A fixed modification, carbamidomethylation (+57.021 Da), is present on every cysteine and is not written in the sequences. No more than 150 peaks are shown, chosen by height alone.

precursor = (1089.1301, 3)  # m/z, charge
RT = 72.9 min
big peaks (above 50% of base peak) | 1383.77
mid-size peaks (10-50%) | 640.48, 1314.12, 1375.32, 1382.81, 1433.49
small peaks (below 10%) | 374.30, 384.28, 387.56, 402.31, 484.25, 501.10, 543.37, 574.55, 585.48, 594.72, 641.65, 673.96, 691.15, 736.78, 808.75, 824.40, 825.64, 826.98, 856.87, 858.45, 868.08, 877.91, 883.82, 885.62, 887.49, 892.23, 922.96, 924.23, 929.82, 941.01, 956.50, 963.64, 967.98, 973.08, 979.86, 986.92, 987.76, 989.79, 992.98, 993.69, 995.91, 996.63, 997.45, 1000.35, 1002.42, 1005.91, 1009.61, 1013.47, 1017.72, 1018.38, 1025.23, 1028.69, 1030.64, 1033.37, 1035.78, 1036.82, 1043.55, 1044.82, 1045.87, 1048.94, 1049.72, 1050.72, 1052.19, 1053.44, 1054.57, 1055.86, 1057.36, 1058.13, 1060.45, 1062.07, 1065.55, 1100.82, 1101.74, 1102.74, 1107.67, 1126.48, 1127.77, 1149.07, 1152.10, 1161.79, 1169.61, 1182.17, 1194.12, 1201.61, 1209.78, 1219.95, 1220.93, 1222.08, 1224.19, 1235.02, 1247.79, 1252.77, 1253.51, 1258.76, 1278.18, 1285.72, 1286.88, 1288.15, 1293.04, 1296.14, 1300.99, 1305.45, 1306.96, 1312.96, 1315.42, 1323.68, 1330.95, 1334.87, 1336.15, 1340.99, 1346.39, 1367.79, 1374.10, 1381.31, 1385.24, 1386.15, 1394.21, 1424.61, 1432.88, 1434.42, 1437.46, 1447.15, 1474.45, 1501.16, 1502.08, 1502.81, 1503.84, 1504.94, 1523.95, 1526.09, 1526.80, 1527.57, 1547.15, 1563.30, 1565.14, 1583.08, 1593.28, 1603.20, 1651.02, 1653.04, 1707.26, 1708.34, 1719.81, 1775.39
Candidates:
1. NTWVPVEGSRDVCN[+0.9840]CCETGNCEPPALSR [fairly high]
PTMs: deamidation on N14
Elemental formula: C131H205N41O49S4
Monoisotopic mass: 3264.3693 Da
Precursor error: -0.2 ppm
Matched intensity: 11%
Backbone bonds with an ion: 7 of 27
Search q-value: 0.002
Protein: Zona pellucida sperm-binding protein 3 (ZP3, P79762)
Location: 320-347
Taxon: Gallus gallus
Annotation: 640.48 y6, 1382.81 y24 2+, 641.65 y6 isotope, 1323.68 b12-NH3, 1432.88 y25 2+, 402.31 b3, 1502.81 b26 2+, 1043.55 y9, 963.64 y16 2+, 1126.48 b10, 484.25 b4-NH3, 384.28 b3-H2O

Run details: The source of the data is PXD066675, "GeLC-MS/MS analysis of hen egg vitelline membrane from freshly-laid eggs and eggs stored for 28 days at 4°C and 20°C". Material from Gallus gallus was analysed. Sample conditions: strain: Lohmann Tradition laying hens; material: egg vitelline membrane; time: 28 days storage; treatment: storage at 20 °C. Protein cleavage by trypsin. The instrument in this experiment was LTQ Orbitrap Velos. Fragment m/z values are accurate only to about 0.5.